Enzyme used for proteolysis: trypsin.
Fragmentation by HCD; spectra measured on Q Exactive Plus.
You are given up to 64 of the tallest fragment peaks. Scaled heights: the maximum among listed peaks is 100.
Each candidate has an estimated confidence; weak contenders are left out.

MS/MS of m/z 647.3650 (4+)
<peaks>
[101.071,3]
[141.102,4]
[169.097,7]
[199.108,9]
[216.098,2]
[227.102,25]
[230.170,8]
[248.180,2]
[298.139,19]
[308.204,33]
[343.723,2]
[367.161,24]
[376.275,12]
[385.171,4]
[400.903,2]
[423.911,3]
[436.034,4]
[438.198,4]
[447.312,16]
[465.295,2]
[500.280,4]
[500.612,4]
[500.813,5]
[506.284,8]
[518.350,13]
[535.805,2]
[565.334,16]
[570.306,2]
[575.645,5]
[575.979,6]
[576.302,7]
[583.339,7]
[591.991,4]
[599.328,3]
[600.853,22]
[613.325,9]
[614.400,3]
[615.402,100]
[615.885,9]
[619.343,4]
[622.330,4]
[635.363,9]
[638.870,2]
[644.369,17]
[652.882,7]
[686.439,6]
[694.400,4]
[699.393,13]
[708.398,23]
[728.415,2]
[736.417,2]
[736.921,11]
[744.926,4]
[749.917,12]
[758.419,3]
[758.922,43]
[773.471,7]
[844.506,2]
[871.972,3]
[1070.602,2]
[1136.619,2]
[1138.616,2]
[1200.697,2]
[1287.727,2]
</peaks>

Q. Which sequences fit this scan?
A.
#1 (+229.16)-K(+229.16)AEAAAEASQTPEASAPAAK(+229.16), 0.99

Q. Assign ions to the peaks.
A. 376.28 = y1, 447.31 = y2, 518.35 = y3, 615.40 = y4, 308.20 = y4^2, 686.44 = y5, 343.72 = y5^2, 773.47 = y6, 844.51 = y7, 1070.60 = y9, 535.81 = y9^2, 465.30 = b5^2, 500.81 = b6^2, 565.33 = b7^2, 1200.70 = b8, 600.85 = b8^2, 1287.73 = b9, 644.37 = b9^2, 708.40 = b10^2, 758.92 = b11^2, 871.97 = b13^2, 635.36 = b9-H2O^2, 699.39 = b10-H2O^2, 749.92 = b11-H2O^2, 141.10 = int(AP-CO), 169.10 = int(AP), 199.11 = int(TP), 216.10 = int(SQ), 227.10 = int(PE), 298.14 = int(PEA), 385.17 = int(PEAS), 101.07 = imm. Q, 230.17 = cleaved tag

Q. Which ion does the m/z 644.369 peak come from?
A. The ion b9^2 gives the peak at m/z 644.369; it corresponds to the first 9 residues (KAEAAAEAS), charge 2+.

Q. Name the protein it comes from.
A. Small ribosomal subunit protein uS2 (rpsB, A0A6P1ZKW0), residues 285 to 304.